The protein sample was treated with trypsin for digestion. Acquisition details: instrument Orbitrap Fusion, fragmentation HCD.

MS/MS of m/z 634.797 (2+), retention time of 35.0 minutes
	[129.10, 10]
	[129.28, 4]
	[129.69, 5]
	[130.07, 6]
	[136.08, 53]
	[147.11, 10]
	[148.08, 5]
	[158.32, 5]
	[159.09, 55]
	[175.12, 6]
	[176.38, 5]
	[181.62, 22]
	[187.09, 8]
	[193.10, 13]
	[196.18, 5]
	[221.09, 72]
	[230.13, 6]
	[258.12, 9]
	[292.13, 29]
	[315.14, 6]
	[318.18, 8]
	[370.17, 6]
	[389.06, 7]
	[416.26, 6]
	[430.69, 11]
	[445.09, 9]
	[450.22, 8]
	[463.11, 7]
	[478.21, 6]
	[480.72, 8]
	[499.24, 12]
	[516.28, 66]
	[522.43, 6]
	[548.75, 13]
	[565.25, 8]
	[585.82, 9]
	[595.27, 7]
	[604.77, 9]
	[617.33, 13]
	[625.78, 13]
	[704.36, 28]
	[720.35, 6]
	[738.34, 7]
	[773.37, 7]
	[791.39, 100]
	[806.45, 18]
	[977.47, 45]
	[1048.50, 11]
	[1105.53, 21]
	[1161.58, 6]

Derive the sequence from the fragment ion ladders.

The neutral mass of the precursor (m/z 634.797, 2+) is 1267.579 Da.

y series, reading in from the C-terminus, initial value water plus a proton (19.018):
y1 147.11: +128.09 = K
y3 318.18: +171.07 = a gap (could be G + N, in either order)
y5 516.28: +198.10 = a gap (could be P + T, in either order)
y6 617.33: +101.05 = T
y7 704.36: +87.03 = S
y8 791.39: +87.03 = S
y9 977.47: +186.08 = W
y10 1048.50: +71.03 = A
y11 1105.53: +57.03 = G
Final y -> MH+: 163.06 = Y

b series, read from the N-terminus, beginning at a proton (1.007):
b2 221.09: +220.08 = a gap (could be G + Y, in either order)
b3 292.13: +71.04 = A
b4 478.21: +186.08 = W
b5 565.25: +87.04 = S

Result: YGAWSST[198.10 Da][171.07 Da]K, incomplete where a mass is shown.

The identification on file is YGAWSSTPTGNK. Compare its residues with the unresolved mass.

198.10: PT, 198.100 by calculation
171.07: GN, 171.064 by calculation
Whole peptide: calculated 1267.583 Da, measured 1267.579.

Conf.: 99%
Peak annotations:
y1-H2O	129.10
immonium Y	136.08
y1	147.11
immonium W	159.09
a2	193.10
b2	221.09
internal AW-CO	230.13
internal AW	258.12
b3	292.13
internal GAW	315.14
y3	318.18
internal PTGN	370.17
b4	478.21
y9-NH3++	480.72
y5-NH3	499.24
y5	516.28
b5	565.25
y6	617.33
y7	704.36
y8-H2O	773.37
y8	791.39
y9	977.47
y10	1048.50
y11	1105.53